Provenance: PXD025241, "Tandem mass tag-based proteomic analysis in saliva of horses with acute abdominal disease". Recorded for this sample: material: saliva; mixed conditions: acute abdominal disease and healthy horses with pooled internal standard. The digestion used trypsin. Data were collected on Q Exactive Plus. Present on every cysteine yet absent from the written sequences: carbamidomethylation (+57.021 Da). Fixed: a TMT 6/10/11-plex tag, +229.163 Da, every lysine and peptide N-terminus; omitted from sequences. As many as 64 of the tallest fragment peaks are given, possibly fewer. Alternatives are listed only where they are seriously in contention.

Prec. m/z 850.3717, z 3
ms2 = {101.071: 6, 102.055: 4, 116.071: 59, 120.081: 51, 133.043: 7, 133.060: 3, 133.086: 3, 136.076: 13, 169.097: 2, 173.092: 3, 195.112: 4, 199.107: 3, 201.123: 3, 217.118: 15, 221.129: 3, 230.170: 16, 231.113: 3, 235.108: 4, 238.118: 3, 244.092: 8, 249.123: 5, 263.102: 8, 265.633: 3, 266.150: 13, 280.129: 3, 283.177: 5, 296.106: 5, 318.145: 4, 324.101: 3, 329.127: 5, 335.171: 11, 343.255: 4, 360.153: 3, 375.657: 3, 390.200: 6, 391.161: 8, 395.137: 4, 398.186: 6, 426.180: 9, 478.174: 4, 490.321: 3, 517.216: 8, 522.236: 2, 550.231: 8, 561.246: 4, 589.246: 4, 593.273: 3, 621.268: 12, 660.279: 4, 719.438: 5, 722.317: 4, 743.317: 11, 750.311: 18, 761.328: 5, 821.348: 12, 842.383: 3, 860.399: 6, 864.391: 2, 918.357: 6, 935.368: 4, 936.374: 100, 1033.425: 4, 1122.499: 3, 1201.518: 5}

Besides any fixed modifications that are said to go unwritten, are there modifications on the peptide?
No.

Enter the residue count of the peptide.
Residue count: 20.

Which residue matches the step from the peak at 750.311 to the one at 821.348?
Subtraction gives 71.037, which matches the residue mass of alanine (A) (71.037).

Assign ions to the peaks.
116.071 y1 +P
217.118 y2 +T
390.200 b1 +C
550.231 b2 +C
621.268 b3 +A
750.311 b4 +E
821.348 b5 +A
936.374 b6 +D
1033.425 b7 +P
1201.518 b9 +PA
199.107 y2-H2O
918.357 b6-H2O
522.236 a2
593.273 a3
722.317 a4
169.097 int(PA)
173.092 int(AT)
195.112 int(PP)
201.123 int(TV)
221.129 int(FT-CO)
231.113 int(FT-H2O)
235.108 int(YA)
244.092 int(DQ)
249.123 int(FT)
263.102 int(FD)
266.150 int(PPA)
296.106 int(CY-CO)
324.101 int(CY)
329.127 int(PAC)
391.161 int(FDQ)
395.137 int(ACY)
426.180 int(PPAC)
589.246 int(PPACY)
660.279 int(PPACYA)
101.071 imm Q
102.055 imm E
120.081 imm F
133.043 imm C(cam)
136.076 imm Y
230.170 tag ion

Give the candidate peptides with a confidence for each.
CCAEADPPACYATVFDQFTP (confident)

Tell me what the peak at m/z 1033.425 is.
The signal at m/z 1033.425 corresponds to b7, namely the first 7 residues (CCAEADP), charge 1+.

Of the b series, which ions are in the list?
b1, b2, b3, b4, b5, b6, b7 and b9.